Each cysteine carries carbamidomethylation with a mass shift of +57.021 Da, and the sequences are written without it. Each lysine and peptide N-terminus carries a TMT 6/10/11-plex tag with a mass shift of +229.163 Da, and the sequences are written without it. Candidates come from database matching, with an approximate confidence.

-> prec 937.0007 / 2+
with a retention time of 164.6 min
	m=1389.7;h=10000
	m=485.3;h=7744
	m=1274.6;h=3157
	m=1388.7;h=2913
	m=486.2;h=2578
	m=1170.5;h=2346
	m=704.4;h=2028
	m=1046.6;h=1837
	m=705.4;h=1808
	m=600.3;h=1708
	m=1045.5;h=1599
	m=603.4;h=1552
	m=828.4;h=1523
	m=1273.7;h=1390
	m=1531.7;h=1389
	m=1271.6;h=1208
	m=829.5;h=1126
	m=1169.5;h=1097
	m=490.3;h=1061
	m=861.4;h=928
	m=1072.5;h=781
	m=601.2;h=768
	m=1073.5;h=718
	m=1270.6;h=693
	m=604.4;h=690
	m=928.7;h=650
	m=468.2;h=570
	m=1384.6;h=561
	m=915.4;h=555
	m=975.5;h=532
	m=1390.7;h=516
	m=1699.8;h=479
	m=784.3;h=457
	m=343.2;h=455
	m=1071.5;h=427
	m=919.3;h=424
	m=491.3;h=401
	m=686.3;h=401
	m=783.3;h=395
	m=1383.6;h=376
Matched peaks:
  485.3 y4
  600.3 y5 +D
  828.4 y7 +LD
  1072.5 y9 +ED
  1169.5 y10 +P
  1270.6 y11 +T
  1383.6 y12 +L
  343.2 b1 +L
  490.3 b2 +F
  603.4 b3 +L
  704.4 b4 +T
  1045.5 b7 +PED
  1273.7 b9 +LD
  1388.7 b10 +D
  468.2 y4-NH3
  686.3 b4-H2O
  486.2 y4 isotope
  491.3 b2 isotope
  601.2 y5 isotope
  604.4 b3 isotope
Top hit: LFLTPEDLDDPVNR
Assignment confidence: secure, 99%
Backbone bonds with an ion: 8 of 13; Source protein: Pseudouridylate synthase PUS7L (PUS7L, Q9H0K6); Residues: 460-473; Neutral mass: 1871.987 Da

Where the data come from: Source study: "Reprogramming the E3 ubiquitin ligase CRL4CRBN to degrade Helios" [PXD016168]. The sample was sourced from Homo sapiens. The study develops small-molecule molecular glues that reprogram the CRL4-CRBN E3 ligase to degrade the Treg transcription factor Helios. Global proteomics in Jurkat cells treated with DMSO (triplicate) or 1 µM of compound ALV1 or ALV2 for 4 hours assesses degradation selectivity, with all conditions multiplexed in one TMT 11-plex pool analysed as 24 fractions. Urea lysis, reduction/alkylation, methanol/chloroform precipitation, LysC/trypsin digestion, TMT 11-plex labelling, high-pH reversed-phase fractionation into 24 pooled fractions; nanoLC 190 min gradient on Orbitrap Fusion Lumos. Sample conditions: run type: fraction series; strain: Jurkat; material: cells; health: T-cell acute lymphoblastic leukemia cell line; time: 4 hours; tmt channels: vehicle (DMSO) x3, ALV1 1 µM, ALV2 1 µM; fraction: 6. Protein digestion was performed with trypsin. Which instrument and fragmentation? Orbitrap Fusion Lumos and CID. Fragments were measured at unit resolution, so match them within 0.5 m/z.